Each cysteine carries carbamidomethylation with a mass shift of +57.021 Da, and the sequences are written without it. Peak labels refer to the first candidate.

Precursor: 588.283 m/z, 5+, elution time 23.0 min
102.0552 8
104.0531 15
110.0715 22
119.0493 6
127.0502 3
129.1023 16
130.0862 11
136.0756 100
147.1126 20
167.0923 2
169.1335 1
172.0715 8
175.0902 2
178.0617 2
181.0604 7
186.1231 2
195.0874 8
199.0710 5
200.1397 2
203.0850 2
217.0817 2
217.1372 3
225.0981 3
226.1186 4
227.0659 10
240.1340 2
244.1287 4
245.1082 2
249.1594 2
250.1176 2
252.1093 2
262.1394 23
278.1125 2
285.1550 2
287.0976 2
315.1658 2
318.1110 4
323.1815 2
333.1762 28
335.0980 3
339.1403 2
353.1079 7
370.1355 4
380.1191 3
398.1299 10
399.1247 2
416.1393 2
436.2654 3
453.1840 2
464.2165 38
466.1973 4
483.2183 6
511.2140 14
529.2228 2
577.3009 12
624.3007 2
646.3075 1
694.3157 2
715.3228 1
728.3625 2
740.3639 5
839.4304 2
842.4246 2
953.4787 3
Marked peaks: 147.11 is y1 +K; 262.14 is y2 +D; 333.18 is y3 +A; 167.09 is y3++; 464.22 is y4 +M; 577.30 is y5 +I; 740.36 is y6 +Y; 839.43 is y7 +V; 953.48 is y8 +N; 646.31 is y11++ +NSH; 416.14 is b4; 529.22 is b5 +I; 129.10 is y1-H2O; 130.09 is y1-NH3; 244.13 is y2-H2O; 315.17 is y3-H2O; 227.07 is b2-H2O; 398.13 is b4-H2O; 511.21 is b5-H2O; 624.30 is b6-H2O; 102.06 is a1; 217.08 is a2; 172.07 is internal GN; 175.09 is internal MA-CO; 195.09 is internal GH; 203.09 is internal MA; 225.10 is internal SH; 250.12 is internal YN-CO; 252.11 is internal HN; 278.11 is internal YN; 285.16 is internal GNI; 287.10 is internal DGN; 318.11 is internal MAD; 323.18 is internal GHK; 339.14 is internal NSH; 436.27 is internal LGHK; 453.18 is internal NSHN; 104.05 is immonium M; 110.07 is immonium H; 136.08 is immonium Y
What it could be: {"EDGNILGHKLEYNYNSHNVYIMADK": "probable, 90%"}
Modified residues: none
Molecular formula: C129H193N35O42S
Calculated mass: 2936.3763 Da
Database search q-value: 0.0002
Precursor neutral mass: 2936.379 Da

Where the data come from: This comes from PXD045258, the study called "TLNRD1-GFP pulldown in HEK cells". Derived from Homo sapiens. Experimental condition: strain: HEK293T; material: cell lysate; genotype: transient expression of GFP; treatment: GFP bait (control); medium: DMEM with 10% fetal bovine serum; extract: GFP-Trap pulldown. Enzyme: trypsin. Acquired on Orbitrap Fusion Lumos with HCD.